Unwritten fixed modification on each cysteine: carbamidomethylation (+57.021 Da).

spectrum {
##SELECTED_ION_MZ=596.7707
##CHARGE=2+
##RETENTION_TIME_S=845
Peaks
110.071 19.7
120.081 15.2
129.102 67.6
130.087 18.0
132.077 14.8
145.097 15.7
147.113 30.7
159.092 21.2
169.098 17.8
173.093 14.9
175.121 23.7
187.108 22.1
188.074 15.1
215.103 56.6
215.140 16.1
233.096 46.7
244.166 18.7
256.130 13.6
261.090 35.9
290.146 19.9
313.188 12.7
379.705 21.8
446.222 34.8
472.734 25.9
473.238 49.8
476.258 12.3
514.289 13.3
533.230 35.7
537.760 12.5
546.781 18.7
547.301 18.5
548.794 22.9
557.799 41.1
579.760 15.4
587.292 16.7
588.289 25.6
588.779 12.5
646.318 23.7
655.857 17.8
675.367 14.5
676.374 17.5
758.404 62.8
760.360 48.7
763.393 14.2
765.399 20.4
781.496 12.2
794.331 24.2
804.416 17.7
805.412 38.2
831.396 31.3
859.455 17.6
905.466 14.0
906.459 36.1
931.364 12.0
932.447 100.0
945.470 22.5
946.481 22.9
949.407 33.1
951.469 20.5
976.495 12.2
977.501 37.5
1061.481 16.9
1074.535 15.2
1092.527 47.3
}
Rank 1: METANLQDDR
How sure: 0.99
Other candidates: -
Molecular formula: C46H77N15O20S; Calculated mass: 1191.5190 Da; Precursor mass error: +6.6 ppm; Share of listed intensity explained: 23%; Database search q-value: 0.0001; Precursor neutral mass: 1191.527 Da; Stretches of unproven order: Q7-D8
Ion assignments: 175.121 y1+, 290.146 y2+, 533.230 y4+, 646.318 y5+, 760.360 y6+, 831.396 y7+, 932.447 y8+, 1061.481 y9+, 261.090 b2+, 233.096 a2+

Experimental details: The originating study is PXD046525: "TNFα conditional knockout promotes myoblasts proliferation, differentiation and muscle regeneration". Sample from Mus musculus. Conditions of this sample: material: primary myoblasts; genotype: floxed control (Tnf flox); time: 2 days differentiation; extract: nuclear protein fraction. The digestion used trypsin. Spectra from Orbitrap Exploris 480, fragmentation method HCD.